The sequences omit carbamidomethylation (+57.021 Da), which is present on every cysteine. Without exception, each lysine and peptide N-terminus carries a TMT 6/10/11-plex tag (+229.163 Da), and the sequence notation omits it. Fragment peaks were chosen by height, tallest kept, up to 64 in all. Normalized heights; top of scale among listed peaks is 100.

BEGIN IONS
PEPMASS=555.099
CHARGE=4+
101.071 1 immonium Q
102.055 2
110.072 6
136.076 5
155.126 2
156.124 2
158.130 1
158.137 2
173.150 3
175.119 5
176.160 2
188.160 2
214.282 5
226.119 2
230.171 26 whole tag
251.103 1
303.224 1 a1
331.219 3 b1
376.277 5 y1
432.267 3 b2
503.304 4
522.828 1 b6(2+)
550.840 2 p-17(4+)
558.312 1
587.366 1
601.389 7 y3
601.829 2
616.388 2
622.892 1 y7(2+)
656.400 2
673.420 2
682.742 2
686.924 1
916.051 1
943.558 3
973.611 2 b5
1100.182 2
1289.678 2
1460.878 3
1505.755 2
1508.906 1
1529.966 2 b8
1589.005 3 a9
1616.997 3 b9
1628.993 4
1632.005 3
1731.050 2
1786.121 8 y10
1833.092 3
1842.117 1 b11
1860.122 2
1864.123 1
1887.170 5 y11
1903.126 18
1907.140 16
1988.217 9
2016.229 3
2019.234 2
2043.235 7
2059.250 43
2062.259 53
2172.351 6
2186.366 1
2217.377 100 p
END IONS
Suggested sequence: TTPSKAQKSPQK
ID confidence: 0.90
Alternative assignments: -
PTMs: only the fixed ones
Monoisotopic mass: 2216.3664 Da
Matched intensity: 42%
Backbone bonds with an ion: 7 of 11
Source protein: Band 4.1-like protein 1 (EPB41L1, Q9H4G0)
Position in protein: 78-89

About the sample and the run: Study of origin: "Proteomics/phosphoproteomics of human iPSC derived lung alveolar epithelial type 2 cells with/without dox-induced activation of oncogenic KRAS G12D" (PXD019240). Organism: Homo sapiens. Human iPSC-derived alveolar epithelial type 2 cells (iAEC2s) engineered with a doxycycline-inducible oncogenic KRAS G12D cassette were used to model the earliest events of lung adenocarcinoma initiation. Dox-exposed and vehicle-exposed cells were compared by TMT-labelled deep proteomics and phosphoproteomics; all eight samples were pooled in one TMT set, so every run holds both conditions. Conditions of this sample: strain: iPSC line with NKX2-1 GFP and SFTPC tdTomato reporters; material: iPSC-derived alveolar epithelial type 2 cells; genotype: doxycycline-inducible KRAS G12D in AAVS1; extract: whole proteome; tmt mix: doxycycline vs vehicle. The sample was digested using trypsin. Mass spectrometer: Q Exactive HF-X. Fragments with a clear isotope pattern were recalculated as singly charged ions.